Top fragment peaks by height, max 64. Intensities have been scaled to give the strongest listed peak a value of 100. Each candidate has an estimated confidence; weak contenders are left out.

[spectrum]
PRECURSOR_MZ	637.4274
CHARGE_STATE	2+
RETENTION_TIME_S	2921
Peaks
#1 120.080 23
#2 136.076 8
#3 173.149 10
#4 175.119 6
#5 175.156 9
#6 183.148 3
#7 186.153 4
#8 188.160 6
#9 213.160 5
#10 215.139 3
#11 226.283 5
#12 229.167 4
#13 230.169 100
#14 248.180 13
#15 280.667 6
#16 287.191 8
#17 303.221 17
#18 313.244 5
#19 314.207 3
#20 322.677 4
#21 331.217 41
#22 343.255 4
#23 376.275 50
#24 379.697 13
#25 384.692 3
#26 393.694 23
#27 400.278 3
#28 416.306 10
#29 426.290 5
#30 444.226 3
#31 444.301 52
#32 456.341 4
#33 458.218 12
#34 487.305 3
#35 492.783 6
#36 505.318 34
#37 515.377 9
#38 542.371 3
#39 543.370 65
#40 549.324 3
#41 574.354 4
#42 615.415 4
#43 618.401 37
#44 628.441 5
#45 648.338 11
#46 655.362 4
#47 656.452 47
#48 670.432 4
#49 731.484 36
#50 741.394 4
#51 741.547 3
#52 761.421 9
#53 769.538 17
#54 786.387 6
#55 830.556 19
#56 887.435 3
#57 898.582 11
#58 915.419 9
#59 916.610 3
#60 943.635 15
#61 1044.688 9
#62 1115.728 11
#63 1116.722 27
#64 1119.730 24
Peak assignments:
internal LV	213.160
intact tag	230.169
a1	303.221
b1	331.217
y1	376.275
a2	416.306
b2-H2O	426.290
b2	444.301
y2-H2O	487.305
y2	505.318
a3	515.377
b3	543.370
y3	618.401
b4	656.452
y4	731.484
a5	741.547
b5	769.538
y5	830.556
b6	898.582
y6	943.635
Possible identities:
1) (+229.16)-TLVIIEK(+229.16)	0.99
Formula: C54[13C]8H110N10[15N]2O15 | Calculated mass: 1272.8423 Da | Error: -1.6 ppm | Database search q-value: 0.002 | From protein: Protein PAT1 homolog 1 (PATL1, Q86TB9) | Position in protein: 522-528 | Species: Homo sapiens | Observed mass: 1272.840 Da | Order not fixed by the main ion series: none

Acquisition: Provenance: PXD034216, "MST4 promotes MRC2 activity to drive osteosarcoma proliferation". Species sampled: Homo sapiens. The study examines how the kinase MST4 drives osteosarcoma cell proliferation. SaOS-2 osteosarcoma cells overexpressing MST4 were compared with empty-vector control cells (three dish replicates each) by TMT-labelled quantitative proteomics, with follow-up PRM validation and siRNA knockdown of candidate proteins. Recorded for this sample: strain: SaOS-2; material: osteosarcoma cells; tmt mix: MST4 overexpression and empty vector control, three replicates each. Enzymatic digestion was performed using trypsin. Run on Orbitrap Fusion, fragmented with HCD.